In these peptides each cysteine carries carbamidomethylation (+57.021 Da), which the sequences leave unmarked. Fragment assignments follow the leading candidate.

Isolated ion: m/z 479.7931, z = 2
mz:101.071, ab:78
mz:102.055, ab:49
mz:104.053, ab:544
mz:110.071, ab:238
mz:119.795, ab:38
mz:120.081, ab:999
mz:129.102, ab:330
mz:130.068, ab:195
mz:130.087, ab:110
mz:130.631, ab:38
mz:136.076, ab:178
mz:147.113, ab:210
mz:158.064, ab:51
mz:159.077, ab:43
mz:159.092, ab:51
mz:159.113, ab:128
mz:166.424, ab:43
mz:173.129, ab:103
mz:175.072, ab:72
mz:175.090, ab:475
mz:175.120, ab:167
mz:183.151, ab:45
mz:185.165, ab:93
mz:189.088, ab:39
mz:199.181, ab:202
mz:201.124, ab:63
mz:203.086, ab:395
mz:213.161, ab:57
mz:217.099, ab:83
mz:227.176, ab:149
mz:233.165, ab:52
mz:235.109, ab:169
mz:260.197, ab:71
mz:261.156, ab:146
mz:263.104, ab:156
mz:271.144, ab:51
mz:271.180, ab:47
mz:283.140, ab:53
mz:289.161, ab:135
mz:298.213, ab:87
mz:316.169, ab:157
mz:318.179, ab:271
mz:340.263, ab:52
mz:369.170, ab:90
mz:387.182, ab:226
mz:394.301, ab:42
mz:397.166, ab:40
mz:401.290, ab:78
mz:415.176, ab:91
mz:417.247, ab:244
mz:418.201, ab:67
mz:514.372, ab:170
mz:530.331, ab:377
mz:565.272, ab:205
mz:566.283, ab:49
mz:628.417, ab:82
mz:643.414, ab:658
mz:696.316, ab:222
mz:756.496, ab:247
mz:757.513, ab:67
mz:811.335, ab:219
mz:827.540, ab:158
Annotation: 147.113 -> y_1 | 643.414 -> y_6 | 756.496 -> y_7 | 827.540 -> y_8 | 203.086 -> b_2 | 316.169 -> b_3 | 129.102 -> y_1-H2O | 130.087 -> y_1-NH3 | 175.090 -> a_2 | 101.071 -> immonium Q | 104.053 -> immonium M
Peptide call: MALVIQVGK
Estimated confidence: 90%
Explained intensity: 33%

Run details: The sample: organism: Plasmodium falciparum; strain: NF54; extract: streptavidin pull-down of biotinylated proteins; method: nanoLC-MS/MS Orbitrap Exploris 480 DDA positive mode. Protease used: trypsin. Precursors were fragmented using HCD.